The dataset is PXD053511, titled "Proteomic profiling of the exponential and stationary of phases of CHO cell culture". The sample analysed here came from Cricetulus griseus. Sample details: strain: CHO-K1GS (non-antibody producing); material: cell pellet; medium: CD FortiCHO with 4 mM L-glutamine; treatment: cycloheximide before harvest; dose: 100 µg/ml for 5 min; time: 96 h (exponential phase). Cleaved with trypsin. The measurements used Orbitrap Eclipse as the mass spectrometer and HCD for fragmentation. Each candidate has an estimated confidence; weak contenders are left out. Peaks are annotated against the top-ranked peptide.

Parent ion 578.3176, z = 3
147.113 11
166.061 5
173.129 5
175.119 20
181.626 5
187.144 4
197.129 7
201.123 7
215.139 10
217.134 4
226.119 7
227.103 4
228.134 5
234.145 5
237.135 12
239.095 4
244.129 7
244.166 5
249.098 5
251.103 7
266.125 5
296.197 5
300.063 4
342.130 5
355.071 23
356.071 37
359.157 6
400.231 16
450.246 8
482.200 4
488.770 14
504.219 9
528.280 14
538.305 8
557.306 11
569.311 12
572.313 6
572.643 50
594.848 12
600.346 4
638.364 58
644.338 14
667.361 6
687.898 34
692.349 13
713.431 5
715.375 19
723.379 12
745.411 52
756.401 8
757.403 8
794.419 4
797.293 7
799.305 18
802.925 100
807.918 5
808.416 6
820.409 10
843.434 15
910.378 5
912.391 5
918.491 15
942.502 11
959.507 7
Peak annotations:
| m/z | ion |
|---|---|
| 175.119 | y1 +R |
| 400.231 | y3 +PQ |
| 723.379 | y6 +PPE |
| 488.770 | y8^2 +PR |
| 538.305 | y9^2 +V |
| 594.848 | y10^2 +L |
| 638.364 | y11^2 +S |
| 687.898 | y12^2 +V |
| 745.411 | y13^2 +D |
| 802.925 | y14^2 +D |
| 244.129 | b2 +KD |
| 359.157 | b3 +D |
| 757.403 | b7 |
| 667.361 | b12^2 |
| 959.507 | y8-NH3 |
| 794.419 | y14-NH3^2 |
| 226.119 | b2-H2O |
| 227.103 | b2-NH3 |
| 342.130 | b3-NH3 |
| 572.313 | precursor-H2O^3 |
| 572.643 | precursor-NH3^3 |
| 173.129 | SL-CO internal |
| 197.129 | VP internal |
| 201.123 | SL internal |
First choice: KDDVSLVPRPPEPQR [0.99]
Mods: none
Molecular formula: C75H125N23O24
Theoretical neutral mass: 1731.9268 Da
Mass error: +2.4 ppm
Explained intensity: 55%
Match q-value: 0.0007
Specificity: one end was not made by the enzyme